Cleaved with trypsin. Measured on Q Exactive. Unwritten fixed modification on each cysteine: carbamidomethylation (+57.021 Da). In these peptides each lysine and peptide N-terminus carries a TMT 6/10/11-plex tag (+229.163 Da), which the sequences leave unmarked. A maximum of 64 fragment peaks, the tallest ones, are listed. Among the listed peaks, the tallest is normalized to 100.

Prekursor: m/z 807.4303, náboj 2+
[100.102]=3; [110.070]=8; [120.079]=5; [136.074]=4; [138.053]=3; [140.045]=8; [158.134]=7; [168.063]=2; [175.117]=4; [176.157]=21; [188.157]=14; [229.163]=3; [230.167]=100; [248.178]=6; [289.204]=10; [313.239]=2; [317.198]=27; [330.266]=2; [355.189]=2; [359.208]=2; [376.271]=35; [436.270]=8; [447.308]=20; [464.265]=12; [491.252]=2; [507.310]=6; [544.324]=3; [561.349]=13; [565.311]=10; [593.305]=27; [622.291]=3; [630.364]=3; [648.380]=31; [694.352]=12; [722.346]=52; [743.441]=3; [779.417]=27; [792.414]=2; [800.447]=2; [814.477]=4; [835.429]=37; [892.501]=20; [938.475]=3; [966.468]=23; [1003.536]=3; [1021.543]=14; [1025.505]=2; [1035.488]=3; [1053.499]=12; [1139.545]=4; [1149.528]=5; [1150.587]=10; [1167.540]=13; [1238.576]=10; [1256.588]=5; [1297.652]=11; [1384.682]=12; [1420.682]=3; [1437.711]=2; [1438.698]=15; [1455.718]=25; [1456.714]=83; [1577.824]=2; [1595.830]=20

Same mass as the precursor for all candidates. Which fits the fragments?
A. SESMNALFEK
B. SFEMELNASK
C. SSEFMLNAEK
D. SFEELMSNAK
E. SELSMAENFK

D - SFEELMSNAK. The number of matched b and y ions is 4 for A, 10 for B, 4 for C, 18 for D and 4 for E.

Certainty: confident
Identified fragments: 376.271 y1+, 447.308 y2+, 561.349 y3+, 648.380 y4+, 779.417 y5+, 892.501 y6+, 1021.543 y7+, 1150.587 y8+, 1297.652 y9+, 317.198 b1+, 464.265 b2+, 593.305 b3+, 722.346 b4+, 835.429 b5+, 966.468 b6+, 1053.499 b7+, 1167.540 b8+, 1238.576 b9+, 544.324 y3-NH3+, 630.364 y4-H2O+, 1003.536 y7-H2O+, 1035.488 b7-H2O+, 1149.528 b8-H2O+, 289.204 a1+, 436.270 a2+, 565.311 a3+, 694.352 a4+, 938.475 a6+, 1025.505 a7+, 1139.545 a8+, 120.079 F immonium, 230.167 cleaved tag